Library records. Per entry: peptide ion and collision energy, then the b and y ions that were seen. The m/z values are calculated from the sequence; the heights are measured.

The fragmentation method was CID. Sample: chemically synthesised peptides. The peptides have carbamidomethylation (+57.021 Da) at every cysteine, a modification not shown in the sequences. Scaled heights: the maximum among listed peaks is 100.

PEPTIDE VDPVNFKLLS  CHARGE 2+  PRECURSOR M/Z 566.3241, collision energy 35
    917.545 ... 15 [y8]
    913.514 ... 5 [b8]
    820.493 ... 10 [y7]
    721.424 ... 10 [y6]
    672.335 ... 3 [b6]
    516.790 ... 5 [y9^2+]
    513.803 ... 31 [b9^2+]
    460.313 ... 31 [y4]
    459.276 ... 100 [y8^2+]
    215.103 ... 3 [b2]

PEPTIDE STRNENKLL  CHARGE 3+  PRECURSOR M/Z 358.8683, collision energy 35
    830.411 ... 2 [b7]
    702.317 ... 1 [b6]
    616.366 ... 2 [y5]
    588.274 ... 2 [b5]
    494.283 ... 30 [y8^2+]
    487.324 ... 28 [y4]
    472.251 ... 94 [b8^2+]
    459.231 ... 8 [b4]
    443.759 ... 100 [y7^2+]
    415.709 ... 14 [b7^2+]
    373.281 ... 12 [y3]
    365.708 ... 1 [y6^2+]
    351.662 ... 19 [b6^2+]
    345.188 ... 4 [b3]
    308.687 ... 5 [y5^2+]
    294.640 ... 14 [b5^2+]
    245.186 ... 7 [y2]
    244.166 ... 3 [y4^2+]
    230.119 ... 7 [b4^2+]
    189.087 ... 10 [b2]
    173.098 ... 2 [b3^2+]
    132.102 ... 21 [y1]

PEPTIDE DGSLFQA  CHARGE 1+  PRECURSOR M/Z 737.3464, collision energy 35
    648.299 ... 100 [b6]
    622.320 ... 8 [y6]
    565.298 ... 6 [y5]
    520.240 ... 77 [b5]
    478.266 ... 6 [y4]
    373.172 ... 9 [b4]
    365.182 ... 30 [y3]
    260.088 ... 3 [b3]
    218.114 ... 3 [y2]

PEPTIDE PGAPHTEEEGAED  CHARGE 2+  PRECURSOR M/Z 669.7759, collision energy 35
    1184.470 ... 1 [y11]
    1113.433 ... 6 [y10]
    1076.464 ... 30 [b11]
    1016.380 ... 2 [y9]
    1005.427 ... 7 [b10]
    948.406 ... 15 [b9]
    879.321 ... 6 [y8]
    819.363 ... 13 [b8]
    778.274 ... 4 [y7]
    690.321 ... 15 [b7]
    649.231 ... 7 [y6]
    621.249 ... 3 [y12^2+]
    603.257 ... 100 [b12^2+]
    561.278 ... 1 [b6]
    557.220 ... 2 [y10^2+]
    538.736 ... 21 [b11^2+]
    520.189 ... 2 [y5]
    503.217 ... 15 [b10^2+]
    474.707 ... 4 [b9^2+]
    460.230 ... 12 [b5]
    410.185 ... 1 [b8^2+]
    391.146 ... 3 [y4]
    263.087 ... 4 [y2]
    226.119 ... 3 [b3]

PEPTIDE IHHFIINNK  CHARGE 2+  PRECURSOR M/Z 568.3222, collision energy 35
    989.532 ... 4 [b8]
    885.494 ... 100 [y7]
    875.489 ... 5 [b7]
    761.446 ... 9 [b6]
    748.435 ... 29 [y6]
    648.362 ... 7 [b5]
    601.367 ... 10 [y5]
    535.278 ... 11 [b4]
    511.780 ... 22 [y8^2+]
    495.269 ... 6 [b8^2+]
    488.283 ... 8 [y4]
    443.251 ... 20 [y7^2+]
    438.248 ... 3 [b7^2+]
    388.209 ... 13 [b3]
    375.199 ... 6 [y3]
    301.187 ... 1 [y5^2+]
    261.156 ... 3 [y2]
    251.150 ... 42 [b2]
    244.645 ... 1 [y4^2+]